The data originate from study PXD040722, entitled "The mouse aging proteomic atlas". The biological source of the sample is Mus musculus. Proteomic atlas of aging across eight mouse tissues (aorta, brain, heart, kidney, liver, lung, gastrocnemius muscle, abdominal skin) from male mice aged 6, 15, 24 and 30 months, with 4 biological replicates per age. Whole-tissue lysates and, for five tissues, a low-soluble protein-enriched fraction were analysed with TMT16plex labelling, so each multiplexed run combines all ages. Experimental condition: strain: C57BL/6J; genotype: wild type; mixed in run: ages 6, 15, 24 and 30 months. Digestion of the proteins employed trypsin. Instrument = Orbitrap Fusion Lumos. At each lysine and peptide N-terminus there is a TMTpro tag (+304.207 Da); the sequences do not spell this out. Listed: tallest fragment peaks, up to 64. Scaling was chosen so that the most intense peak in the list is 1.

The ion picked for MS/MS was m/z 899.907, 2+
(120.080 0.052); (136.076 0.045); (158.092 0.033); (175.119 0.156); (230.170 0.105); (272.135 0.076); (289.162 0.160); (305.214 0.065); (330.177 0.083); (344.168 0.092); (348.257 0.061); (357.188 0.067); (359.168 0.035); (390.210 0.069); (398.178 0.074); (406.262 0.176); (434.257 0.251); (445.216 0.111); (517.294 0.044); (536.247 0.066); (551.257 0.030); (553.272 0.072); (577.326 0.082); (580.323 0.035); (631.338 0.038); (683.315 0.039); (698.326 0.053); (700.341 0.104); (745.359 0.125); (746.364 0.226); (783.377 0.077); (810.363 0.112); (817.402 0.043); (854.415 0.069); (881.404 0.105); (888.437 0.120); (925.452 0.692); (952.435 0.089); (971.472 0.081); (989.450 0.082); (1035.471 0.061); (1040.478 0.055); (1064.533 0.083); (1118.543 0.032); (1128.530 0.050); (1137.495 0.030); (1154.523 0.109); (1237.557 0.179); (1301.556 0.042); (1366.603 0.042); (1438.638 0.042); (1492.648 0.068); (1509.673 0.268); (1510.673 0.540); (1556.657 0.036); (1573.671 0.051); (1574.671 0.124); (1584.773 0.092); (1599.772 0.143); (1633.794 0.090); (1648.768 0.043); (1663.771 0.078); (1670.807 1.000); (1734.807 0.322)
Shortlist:
1. EM[Oxidation]NDAAM[Oxidation]FYTNR	0.99
PTMs: oxidation on M2 and oxidation on M7 | Molecular formula: C69[13C]7H116N18[15N]2O26S2 | Intensity explained: 44% | Backbone bonds with an ion: 9 of 11 | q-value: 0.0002 | Source protein: Adenylyl cyclase-associated protein 1 (Cap1, P40124) | Position in protein: 155-166 | Species: Mus musculus | Observed mass: 1797.799 Da
Ions assigned:
120.080: F immonium
136.076: Y immonium
158.092: y1-17
175.119: y1
272.135: y2-17
289.162: y2
305.214: cleaved tag
390.210: y3
406.262: a1
434.257: b1
517.294: b2-64
536.247: y4-17
553.272: y4
631.338: b3-64
683.315: y5-17
700.341: y5
746.364: b4-64
783.377: y6-64
810.363: b4
817.402: b5-64
854.415: y7-64
881.404: b5
888.437: b6-64
925.452: y8-64
952.435: b6
989.450: y8
1035.471: b7-64
1040.478: y9-64
1154.523: y10-64
1301.556: y11-64
1492.648: b10-18